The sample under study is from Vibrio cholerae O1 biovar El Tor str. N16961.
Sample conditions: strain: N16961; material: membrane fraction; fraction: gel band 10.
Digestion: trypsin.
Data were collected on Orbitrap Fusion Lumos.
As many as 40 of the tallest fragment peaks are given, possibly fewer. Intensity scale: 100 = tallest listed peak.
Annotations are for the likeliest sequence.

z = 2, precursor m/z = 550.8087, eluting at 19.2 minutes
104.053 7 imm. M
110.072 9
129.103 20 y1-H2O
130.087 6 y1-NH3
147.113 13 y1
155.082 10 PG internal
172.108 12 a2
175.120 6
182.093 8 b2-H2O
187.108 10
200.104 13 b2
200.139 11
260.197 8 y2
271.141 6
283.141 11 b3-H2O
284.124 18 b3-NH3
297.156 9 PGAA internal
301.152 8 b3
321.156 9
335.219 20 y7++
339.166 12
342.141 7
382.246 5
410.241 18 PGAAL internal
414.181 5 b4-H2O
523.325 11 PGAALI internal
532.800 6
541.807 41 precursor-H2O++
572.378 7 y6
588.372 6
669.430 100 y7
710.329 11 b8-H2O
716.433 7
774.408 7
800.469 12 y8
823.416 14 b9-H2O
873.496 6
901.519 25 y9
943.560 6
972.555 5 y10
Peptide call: QATMPGAALIK
Estimated confidence: 99%
Mods: none
Chemical formula: C48H85N13O14S
Share of listed intensity explained: 78%
Bond coverage: 7 of 10
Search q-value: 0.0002
Source protein: Transcriptional regulator, ROK family (VC_2007, Q9KQJ1)
Residues the ladder does not order: G6-L9